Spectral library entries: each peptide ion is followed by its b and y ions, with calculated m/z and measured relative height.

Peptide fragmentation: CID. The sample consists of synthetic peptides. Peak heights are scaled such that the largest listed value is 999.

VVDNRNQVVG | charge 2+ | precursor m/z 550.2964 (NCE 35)
{175.108, 30} [y2];
{199.144, 30} [b2];
{274.176, 10} [y3];
{314.171, 20} [b3];
{413.712, 90} [b7 2+];
{451.228, 30} [y8 2+];
{463.246, 729} [b8 2+];
{500.762, 20} [y9 2+];
{512.780, 999} [b9 2+];
{516.278, 10} [y5];
{584.315, 20} [b5];
{786.422, 20} [y7];
{826.417, 70} [b7];
{901.449, 90} [y8];
{925.485, 310} [b8]

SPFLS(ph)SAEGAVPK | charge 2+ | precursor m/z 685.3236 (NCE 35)
{244.166, 430} [y2];
{300.671, 20} [y6 2+];
{332.160, 190} [b3];
{343.234, 140} [y3];
{414.271, 50} [y4];
{445.245, 250} [b4];
{463.205, 20} [y9 2+];
{471.293, 140} [y5];
{519.747, 60} [y10 2+];
{593.281, 250} [y11 2+];
{600.335, 999} [y6];
{612.243, 80} [b5];
{641.808, 170} [y12 2+];
{671.372, 90} [y7];
{699.275, 20} [b6];
{758.404, 30} [y8];
{770.312, 30} [b7];
{899.355, 90} [b8];
{925.403, 310} [y9];
{956.376, 20} [b9];
{1027.413, 50} [b10];
{1038.487, 110} [y10];
{1126.482, 240} [b11];
{1185.555, 60} [y11];
{1223.534, 40} [b12]

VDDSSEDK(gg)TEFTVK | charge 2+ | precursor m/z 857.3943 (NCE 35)
{246.181, 20} [y2];
{330.130, 70} [b3];
{347.229, 210} [y3];
{417.162, 60} [b4];
{483.766, 20} [y7 2+];
{494.297, 380} [y4];
{495.704, 50} [b8 2+];
{504.194, 20} [b5];
{541.280, 20} [y8 2+];
{605.801, 80} [y9 2+];
{623.340, 290} [y5];
{633.236, 70} [b6];
{649.317, 180} [y10 2+];
{684.284, 100} [b11 2+];
{692.833, 340} [y11 2+];
{724.388, 609} [y6];
{734.807, 20} [b12 2+];
{748.263, 170} [b7];
{750.347, 999} [y12 2+];
{784.342, 20} [b13 2+];
{807.860, 260} [y13 2+];
{966.525, 430} [y7];
{990.401, 230} [b8];
{1081.552, 599} [y8];
{1091.449, 120} [b9];
{1210.595, 310} [y9];
{1220.491, 170} [b10];
{1297.627, 310} [y10];
{1367.560, 180} [b11];
{1384.659, 70} [y11];
{1468.607, 80} [b12];
{1499.686, 40} [y12];
{1567.676, 130} [b13]

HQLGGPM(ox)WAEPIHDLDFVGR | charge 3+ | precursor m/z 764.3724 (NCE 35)
{266.125, 100} [b2];
{331.209, 10} [y3];
{379.209, 40} [b3];
{436.230, 20} [b4];
{462.213, 30} [b8 2+];
{478.277, 230} [y4];
{479.741, 170} [y8 2+];
{493.252, 20} [b5];
{497.732, 30} [b9 2+];
{562.253, 20} [b10 2+];
{584.809, 230} [y10 2+];
{593.304, 30} [y5];
{610.779, 10} [b11 2+];
{649.330, 40} [y11 2+];
{667.322, 20} [b12 2+];
{684.849, 50} [y12 2+];
{706.388, 110} [y6];
{735.851, 90} [b13 2+];
{737.340, 190} [b7];
{777.889, 50} [y13 2+];
{793.364, 60} [b14 2+];
{821.415, 150} [y7];
{849.906, 20} [b15 2+];
{851.406, 20} [y14 2+];
{899.933, 50} [y15 2+];
{907.420, 280} [b16 2+];
{923.419, 30} [b8];
{928.443, 30} [y16 2+];
{956.954, 430} [y17 2+];
{958.474, 300} [y8];
{980.954, 20} [b17 2+];
{994.456, 40} [b9];
{1013.496, 999} [y18 2+];
{1030.488, 30} [b18 2+];
{1058.999, 60} [b19 2+];
{1071.558, 30} [y9];
{1077.526, 140} [y19 2+];
{1123.499, 160} [b10];
{1168.611, 280} [y10];
{1297.654, 40} [y11];
{1333.636, 40} [b12];
{1368.691, 20} [y12]

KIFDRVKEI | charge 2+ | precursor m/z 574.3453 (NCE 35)
{242.186, 90} [b2];
{244.658, 20} [y4 2+];
{261.145, 60} [y2];
{380.229, 20} [b6 2+];
{389.255, 140} [b3];
{444.277, 719} [b7 2+];
{453.756, 70} [y7 2+];
{488.308, 70} [y4];
{504.282, 290} [b4];
{508.798, 989} [b8 2+];
{510.298, 430} [y8 2+];
{644.409, 420} [y5];
{660.383, 80} [b5];
{759.451, 430} [b6];
{887.546, 430} [b7];
{906.504, 999} [y7];
{1019.588, 470} [y8]

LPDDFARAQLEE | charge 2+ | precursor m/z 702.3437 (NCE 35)
{277.103, 30} [y2];
{326.171, 20} [b3];
{390.187, 70} [y3];
{441.198, 100} [b4];
{507.754, 210} [b9 2+];
{518.246, 30} [y4];
{564.296, 140} [b10 2+];
{588.266, 70} [b5];
{589.283, 70} [y5];
{597.275, 20} [y10 2+];
{628.817, 999} [b11 2+];
{645.802, 589} [y11 2+];
{659.304, 60} [b6];
{745.384, 100} [y6];
{815.405, 130} [b7];
{816.421, 210} [y7];
{886.442, 110} [b8];
{963.489, 160} [y8];
{1014.500, 350} [b9];
{1078.516, 60} [y9];
{1127.584, 300} [b10];
{1193.543, 120} [y10];
{1256.627, 50} [b11];
{1290.596, 30} [y11]

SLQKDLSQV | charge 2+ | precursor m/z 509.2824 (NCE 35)
{201.123, 260} [b2];
{229.142, 80} [b4 2+];
{246.145, 90} [y2];
{329.182, 110} [b3];
{333.177, 310} [y3];
{343.198, 30} [b6 2+];
{386.714, 70} [b7 2+];
{409.224, 639} [y7 2+];
{446.261, 30} [y4];
{450.743, 999} [b8 2+];
{457.277, 80} [b4];
{465.766, 40} [y8 2+];
{561.288, 60} [y5];
{572.304, 80} [b5];
{685.388, 579} [b6];
{689.383, 320} [y6];
{772.420, 290} [b7];
{817.441, 599} [y7];
{900.479, 240} [b8]

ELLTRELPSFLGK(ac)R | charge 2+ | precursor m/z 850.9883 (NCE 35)
{345.224, 20} [y2];
{356.218, 10} [b3];
{402.246, 50} [y3];
{457.266, 20} [b4];
{480.287, 10} [y8 2+];
{515.330, 30} [y4];
{520.293, 20} [b9 2+];
{613.367, 110} [b5];
{622.859, 20} [y10 2+];
{650.369, 20} [b11 2+];
{662.398, 110} [y5];
{673.383, 120} [y11 2+];
{678.880, 60} [b12 2+];
{729.925, 80} [y12 2+];
{742.409, 270} [b6];
{749.430, 90} [y6];
{763.932, 20} [b13 2+];
{786.467, 999} [y13 2+];
{846.483, 190} [y7];
{855.493, 40} [b7];
{952.546, 30} [b8];
{959.567, 340} [y8];
{1039.578, 40} [b9];
{1088.610, 310} [y9];
{1186.647, 100} [b10];
{1244.711, 10} [y10];
{1299.731, 150} [b11];
{1356.752, 50} [b12];
{1458.843, 20} [y12];
{1526.858, 180} [b13]

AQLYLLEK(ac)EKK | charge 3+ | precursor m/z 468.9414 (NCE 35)
{200.103, 100} [b2];
{275.208, 20} [y2];
{313.187, 20} [b3];
{546.819, 200} [y8 2+];
{603.361, 999} [y9 2+];
{667.390, 70} [y10 2+]

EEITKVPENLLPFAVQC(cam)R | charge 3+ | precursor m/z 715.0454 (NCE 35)
{335.150, 30} [y2];
{372.177, 10} [b3];
{439.221, 420} [y7 2+];
{463.208, 70} [y3];
{463.745, 20} [b8 2+];
{473.224, 20} [b4];
{495.763, 80} [y8 2+];
{520.767, 20} [b9 2+];
{552.305, 20} [y9 2+];
{562.277, 100} [y4];
{577.309, 340} [b10 2+];
{601.319, 50} [b5];
{609.327, 30} [y10 2+];
{633.314, 300} [y5];
{673.848, 30} [y11 2+];
{682.377, 100} [b12 2+];
{700.388, 260} [b6];
{755.911, 10} [b13 2+];
{771.909, 20} [y13 2+];
{780.382, 90} [y6];
{791.430, 80} [b14 2+];
{797.440, 10} [b7];
{835.956, 20} [y14 2+];
{840.964, 50} [b15 2+];
{877.435, 999} [y7];
{886.480, 20} [y15 2+];
{904.993, 70} [b16 2+];
{926.483, 20} [b8];
{943.022, 20} [y16 2+];
{985.009, 30} [b17 2+];
{990.519, 50} [y8];
{1007.543, 10} [y17 2+];
{1040.526, 20} [b9];
{1153.610, 60} [b10];
{1266.694, 140} [b11]

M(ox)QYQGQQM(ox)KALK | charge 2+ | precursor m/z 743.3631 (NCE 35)
{276.101, 400} [b2];
{331.234, 200} [y3];
{439.165, 599} [b3];
{567.223, 200} [b4];
{605.816, 599} [y10 2+];
{606.364, 599} [y5];
{613.768, 599} [b10 2+];
{670.310, 400} [b11 2+];
{734.423, 400} [y6];
{919.503, 999} [y8];
{1047.562, 400} [y9];
{1210.625, 599} [y10];
{1226.529, 200} [b10]

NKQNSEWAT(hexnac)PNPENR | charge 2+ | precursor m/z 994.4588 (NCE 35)
{289.162, 80} [y2];
{371.204, 80} [b3];
{485.247, 50} [b4];
{515.257, 180} [y4];
{629.300, 30} [y5];
{701.321, 130} [b6];
{708.823, 20} [y10 2+];
{726.353, 999} [y6];
{752.339, 10} [y11 2+];
{850.382, 80} [b13 2+];
{873.390, 60} [y13 2+];
{887.401, 110} [b7];
{907.403, 50} [b14 2+];
{937.437, 210} [y14 2+];
{958.438, 380} [b8];
{1030.480, 130} [y7];
{1101.517, 100} [y8];
{1262.565, 110} [b9];
{1287.596, 170} [y9];
{1416.639, 10} [y10];
{1503.671, 10} [y11];
{1617.714, 30} [y12];
{1699.756, 60} [b13];
{1745.773, 60} [y13]